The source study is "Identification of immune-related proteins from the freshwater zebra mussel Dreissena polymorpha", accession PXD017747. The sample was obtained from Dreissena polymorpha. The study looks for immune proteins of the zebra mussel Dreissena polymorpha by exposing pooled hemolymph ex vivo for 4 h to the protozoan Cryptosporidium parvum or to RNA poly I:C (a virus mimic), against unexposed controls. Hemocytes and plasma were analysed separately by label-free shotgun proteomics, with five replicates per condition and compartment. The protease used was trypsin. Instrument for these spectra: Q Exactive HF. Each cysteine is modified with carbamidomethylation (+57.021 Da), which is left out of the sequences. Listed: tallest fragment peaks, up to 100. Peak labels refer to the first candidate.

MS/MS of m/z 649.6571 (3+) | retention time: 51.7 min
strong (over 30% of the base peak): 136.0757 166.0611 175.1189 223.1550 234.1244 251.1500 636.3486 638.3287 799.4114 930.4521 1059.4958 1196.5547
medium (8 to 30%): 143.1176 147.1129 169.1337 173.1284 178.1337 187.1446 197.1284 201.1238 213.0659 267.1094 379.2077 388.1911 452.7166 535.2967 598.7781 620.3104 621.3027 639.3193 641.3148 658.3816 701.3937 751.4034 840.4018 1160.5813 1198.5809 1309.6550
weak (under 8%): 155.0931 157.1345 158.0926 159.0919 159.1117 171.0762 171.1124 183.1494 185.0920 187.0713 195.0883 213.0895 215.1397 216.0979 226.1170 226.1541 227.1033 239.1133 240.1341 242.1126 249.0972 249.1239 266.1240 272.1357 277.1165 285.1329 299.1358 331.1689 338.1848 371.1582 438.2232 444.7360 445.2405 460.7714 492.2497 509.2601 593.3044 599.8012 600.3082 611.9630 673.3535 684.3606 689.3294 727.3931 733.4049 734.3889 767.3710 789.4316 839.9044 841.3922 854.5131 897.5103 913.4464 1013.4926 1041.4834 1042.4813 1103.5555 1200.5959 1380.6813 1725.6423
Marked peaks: 175.1189 (y1 +R), 535.2967 (y4 +FVN), 636.3486 (y5 +T), 799.4114 (y6 +Y), 930.4521 (y7 +M), 1059.4958 (y8 +E), 1196.5547 (y9 +H), 598.7781 (y9^2+), 1309.6550 (y10 +L), 1380.6813 (y11 +A), 611.9630 (y15^3+), 251.1500 (b2 +LH), 379.2077 (b3 +Q), 638.3287 (b6 +STA), 751.4034 (b7 +L), 444.7360 (b8^2+ +H), 509.2601 (b9^2+ +E), 158.0926 (y1-NH3), 272.1357 (y2-NH3), 1041.4834 (y8-H2O), 1042.4813 (y8-NH3), 839.9044 (y14-H2O^2+), 840.4018 (y14-NH3^2+), 620.3104 (b6-H2O), 621.3027 (b6-NH3), 733.4049 (b7-H2O), 734.3889 (b7-NH3), 223.1550 (a2), 216.0979 (internal QS), 239.1133 (internal HE-CO), 249.0972 (internal HE-H2O), 249.1239 (internal TF), 266.1240 (internal HQ), 267.1094 (internal HE), 136.0757 (imm(Y)), 445.2405 (b8^2+ isotope)
Proposed peptides:
1) LHQSTALHEMYTFVNR [very high]
PTMs: none
Formula: C86H131N25O25S
Share of listed intensity explained: 59%
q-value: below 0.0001
Protein's organism: Dreissena polymorpha
Precursor neutral mass: 1945.949 Da
Order taken from the database: S4-T5, F13-N15